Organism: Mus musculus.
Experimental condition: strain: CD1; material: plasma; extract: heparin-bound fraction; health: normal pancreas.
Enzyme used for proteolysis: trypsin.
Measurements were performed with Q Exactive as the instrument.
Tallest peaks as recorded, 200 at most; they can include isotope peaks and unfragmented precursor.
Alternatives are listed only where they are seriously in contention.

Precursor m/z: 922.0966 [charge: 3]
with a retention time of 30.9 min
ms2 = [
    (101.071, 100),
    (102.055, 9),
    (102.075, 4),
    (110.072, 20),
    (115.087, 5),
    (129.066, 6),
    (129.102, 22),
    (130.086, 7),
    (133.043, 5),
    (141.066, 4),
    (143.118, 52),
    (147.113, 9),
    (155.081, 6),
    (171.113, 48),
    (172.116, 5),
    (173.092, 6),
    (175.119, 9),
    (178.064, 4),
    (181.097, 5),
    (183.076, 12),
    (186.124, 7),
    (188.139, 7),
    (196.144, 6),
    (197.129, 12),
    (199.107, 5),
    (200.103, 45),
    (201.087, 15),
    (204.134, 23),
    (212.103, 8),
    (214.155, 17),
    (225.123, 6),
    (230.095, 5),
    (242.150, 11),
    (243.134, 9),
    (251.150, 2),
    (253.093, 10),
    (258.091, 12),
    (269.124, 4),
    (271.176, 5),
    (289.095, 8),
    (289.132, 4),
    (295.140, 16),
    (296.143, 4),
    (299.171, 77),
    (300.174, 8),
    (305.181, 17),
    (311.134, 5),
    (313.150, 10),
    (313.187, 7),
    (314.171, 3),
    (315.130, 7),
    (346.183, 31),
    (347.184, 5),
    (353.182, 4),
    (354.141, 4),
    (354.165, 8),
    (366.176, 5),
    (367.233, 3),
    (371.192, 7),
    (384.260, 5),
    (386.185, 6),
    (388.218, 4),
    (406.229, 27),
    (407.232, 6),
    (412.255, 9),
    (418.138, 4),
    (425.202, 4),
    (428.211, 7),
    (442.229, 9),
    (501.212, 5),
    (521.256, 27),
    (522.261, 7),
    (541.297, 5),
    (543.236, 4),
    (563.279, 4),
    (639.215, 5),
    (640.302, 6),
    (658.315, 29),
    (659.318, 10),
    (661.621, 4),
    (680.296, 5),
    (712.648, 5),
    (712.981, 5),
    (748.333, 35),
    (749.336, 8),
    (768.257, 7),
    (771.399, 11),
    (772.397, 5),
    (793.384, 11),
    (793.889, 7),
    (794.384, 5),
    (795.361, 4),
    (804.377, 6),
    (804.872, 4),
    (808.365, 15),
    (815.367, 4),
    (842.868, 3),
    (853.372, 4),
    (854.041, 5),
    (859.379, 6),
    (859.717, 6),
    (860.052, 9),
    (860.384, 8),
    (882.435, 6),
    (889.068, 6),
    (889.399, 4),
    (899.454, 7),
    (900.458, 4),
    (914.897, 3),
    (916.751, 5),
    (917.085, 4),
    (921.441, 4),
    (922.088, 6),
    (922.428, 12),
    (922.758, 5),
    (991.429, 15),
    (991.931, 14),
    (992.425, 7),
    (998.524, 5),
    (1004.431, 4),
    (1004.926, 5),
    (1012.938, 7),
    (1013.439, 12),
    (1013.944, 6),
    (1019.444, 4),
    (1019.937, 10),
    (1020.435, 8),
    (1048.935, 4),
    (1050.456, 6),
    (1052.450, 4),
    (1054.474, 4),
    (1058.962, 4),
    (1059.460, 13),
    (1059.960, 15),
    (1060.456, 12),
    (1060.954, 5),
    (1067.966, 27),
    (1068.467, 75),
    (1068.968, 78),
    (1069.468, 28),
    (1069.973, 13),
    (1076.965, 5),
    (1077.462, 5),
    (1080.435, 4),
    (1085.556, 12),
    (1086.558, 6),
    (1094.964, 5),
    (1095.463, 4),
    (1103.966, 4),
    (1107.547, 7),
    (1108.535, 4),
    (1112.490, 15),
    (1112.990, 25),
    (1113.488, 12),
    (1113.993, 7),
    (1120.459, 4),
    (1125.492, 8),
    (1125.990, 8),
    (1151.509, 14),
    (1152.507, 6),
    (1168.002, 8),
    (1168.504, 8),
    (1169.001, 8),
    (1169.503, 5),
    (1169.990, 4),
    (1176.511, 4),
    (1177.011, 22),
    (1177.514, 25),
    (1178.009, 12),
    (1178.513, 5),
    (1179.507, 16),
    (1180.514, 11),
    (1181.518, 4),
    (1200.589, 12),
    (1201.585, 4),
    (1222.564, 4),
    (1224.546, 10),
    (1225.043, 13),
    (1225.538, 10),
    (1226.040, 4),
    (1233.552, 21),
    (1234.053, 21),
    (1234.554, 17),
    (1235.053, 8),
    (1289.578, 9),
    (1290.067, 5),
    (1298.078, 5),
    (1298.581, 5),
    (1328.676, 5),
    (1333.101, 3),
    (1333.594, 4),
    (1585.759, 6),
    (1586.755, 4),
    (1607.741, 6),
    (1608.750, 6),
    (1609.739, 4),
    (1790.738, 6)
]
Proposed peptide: VAQLEAQC[Carbamidomethyl]QEPC[Carbamidomethyl]KDSVQIHDTTGK + a sodium ion in place of a proton (+21.982 Da) (site open), 90%
Protein: Fibrinogen gamma chain (Fgg, Q8VCM7) | Precursor neutral mass: 2763.268 Da
Ion assignments: 147.113 -> y1+ +K; 204.134 -> y2+ +G; 305.181 -> y3+ +T; 406.229 -> y4+ +T; 521.256 -> y5+ +D; 658.315 -> y6+ +H; 771.399 -> y7+ +I; 899.454 -> y8+ +Q; 998.524 -> y9+ +V; 1085.556 -> y10+ +S; 1200.589 -> y11+ +D; 1328.676 -> y12+ +K; 1585.759 -> y14+ +PC[Carbamidomethyl]; 793.384 -> y14++; 1012.938 -> y17++ +C[Carbamidomethyl]QE[Cation:Na]; 1076.965 -> y18++ +Q; 1112.490 -> y19++ +A; 1177.011 -> y20++ +E; 1233.552 -> y21++ +L; 1333.101 -> y23++ +AQ; 889.068 -> y23+++; 171.113 -> b2+ +VA; 299.171 -> b3+ +Q; 412.255 -> b4+ +L; 541.297 -> b5+ +E; 1179.507 -> b10+; 129.102 -> y1-H2O+; 130.086 -> y1-NH3+; 186.124 -> y2-H2O+; 388.218 -> y4-H2O+; 640.302 -> y6-H2O+; 882.435 -> y8-NH3+; 1004.431 -> y17-NH3++; 1067.966 -> y18-H2O++; 1103.966 -> y19-NH3++; 1168.002 -> y20-H2O++; 1224.546 -> y21-H2O++; 143.118 -> a2+; 271.176 -> a3+; 384.260 -> a4+; 1151.509 -> a10+; 922.088 -> precursor+++; 173.092 -> internal-EA-CO; 183.076 -> internal-EA-H2O; 200.103 -> internal-AQ; 201.087 -> internal-EA; 214.155 -> internal-QL-CO; 225.123 -> internal-LE-H2O; 230.095 -> internal-PC[Carbamidomethyl]-CO; 242.150 -> internal-QL; 243.134 -> internal-LE; 251.150 -> internal-IH; 253.093 -> internal-HD; 258.091 -> internal-PC[Carbamidomethyl]; 289.095 -> internal-QC[Carbamidomethyl]; 289.132 -> internal-C[Carbamidomethyl]K; 313.187 -> internal-AQL; 314.171 -> internal-LEA; 353.182 -> internal-QLE-H2O; 354.141 -> internal-HDT; 366.176 -> internal-IHD; 371.192 -> internal-QLE; 386.185 -> internal-PC[Carbamidomethyl]K; 442.229 -> internal-AQLE; 501.212 -> internal-PC[Carbamidomethyl]KD; 101.071 -> immonium Q; 102.055 -> immonium E; 110.072 -> immonium H; 133.043 -> immonium C(cam); 102.075 -> immonium Q M+1; 172.116 -> b2+ M+1; 300.174 -> b3+ M+1; 407.232 -> y4+ M+1; 522.261 -> y5+ M+1; 659.318 -> y6+ M+1; 772.397 -> y7+ M+1; 793.889 -> y14++ M+1; 794.384 -> y14++ M+2; 889.399 -> y23+++ M+1; 900.458 -> y8+ M+1; 922.428 -> precursor+++ M+1; 922.758 -> precursor+++ M+2; 1004.926 -> y17-NH3++ M+1; 1013.439 -> y17++ M+1; 1013.944 -> y17++ M+2; 1077.462 -> y18++ M+1; 1086.558 -> y10+ M+1; 1112.990 -> y19++ M+1; 1113.488 -> y19++ M+2; 1113.993 -> y19++ M+3; 1152.507 -> a10+ M+1; 1168.504 -> y20-H2O++ M+1; 1169.001 -> y20-H2O++ M+2; 1169.503 -> y20-H2O++ M+3; 1177.514 -> y20++ M+1; 1178.009 -> y20++ M+2; 1178.513 -> y20++ M+3; 1180.514 -> b10+ M+1; 1181.518 -> b10+ M+2; 1201.585 -> y11+ M+1; 1225.043 -> y21-H2O++ M+1; 1225.538 -> y21-H2O++ M+2; 1226.040 -> y21-H2O++ M+3; 1234.053 -> y21++ M+1; 1234.554 -> y21++ M+2; 1235.053 -> y21++ M+3; 1333.594 -> y23++ M+1; 1586.755 -> y14+ M+1